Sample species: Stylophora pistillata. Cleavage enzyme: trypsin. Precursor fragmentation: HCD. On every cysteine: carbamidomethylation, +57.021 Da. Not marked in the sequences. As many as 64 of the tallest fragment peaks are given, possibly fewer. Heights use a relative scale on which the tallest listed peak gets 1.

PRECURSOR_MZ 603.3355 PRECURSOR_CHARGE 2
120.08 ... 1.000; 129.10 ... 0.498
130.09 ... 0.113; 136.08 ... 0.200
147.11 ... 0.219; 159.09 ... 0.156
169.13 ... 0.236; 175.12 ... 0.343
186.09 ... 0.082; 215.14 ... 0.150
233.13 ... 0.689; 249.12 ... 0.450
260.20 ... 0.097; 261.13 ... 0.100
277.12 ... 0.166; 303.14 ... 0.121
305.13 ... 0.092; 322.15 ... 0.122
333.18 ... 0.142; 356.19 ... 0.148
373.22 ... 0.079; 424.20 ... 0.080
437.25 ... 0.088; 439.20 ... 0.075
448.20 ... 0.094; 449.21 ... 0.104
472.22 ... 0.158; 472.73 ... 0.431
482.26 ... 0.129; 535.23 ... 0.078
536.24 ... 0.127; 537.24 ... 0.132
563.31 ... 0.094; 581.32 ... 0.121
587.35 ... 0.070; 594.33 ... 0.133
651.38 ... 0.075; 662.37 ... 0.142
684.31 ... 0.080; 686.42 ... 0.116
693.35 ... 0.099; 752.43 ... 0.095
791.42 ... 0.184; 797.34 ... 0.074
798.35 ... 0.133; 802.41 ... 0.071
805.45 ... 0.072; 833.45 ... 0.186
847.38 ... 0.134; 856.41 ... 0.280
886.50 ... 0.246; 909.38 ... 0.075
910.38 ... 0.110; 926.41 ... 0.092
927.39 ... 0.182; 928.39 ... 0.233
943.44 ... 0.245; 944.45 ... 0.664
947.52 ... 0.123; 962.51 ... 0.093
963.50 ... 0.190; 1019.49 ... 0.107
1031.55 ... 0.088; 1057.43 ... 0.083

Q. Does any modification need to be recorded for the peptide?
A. No, there is none to report.

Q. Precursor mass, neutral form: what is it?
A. The value is 1204.656 Da, the product of (m/z − 1.00728) and 2.

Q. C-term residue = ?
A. Arginine, i.e. R.

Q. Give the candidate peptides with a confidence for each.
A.
- YRAEVTIPTR, 99%

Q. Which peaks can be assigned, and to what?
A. 175.12 y1 | 373.22 y3 | 587.35 y5 | 686.42 y6 | 886.50 y8 | 833.45 b7 | 1031.55 b9 | 356.19 y3-NH3 | 303.14 b2-NH3 | 805.45 a7 | 594.33 p-H2O 2+ | 136.08 immonium Y

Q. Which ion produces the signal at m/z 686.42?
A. The peak at m/z 686.42 is y6: the last 6 residues (VTIPTR), charge 1+.

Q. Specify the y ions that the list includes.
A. y1, y3, y5, y6 and y8.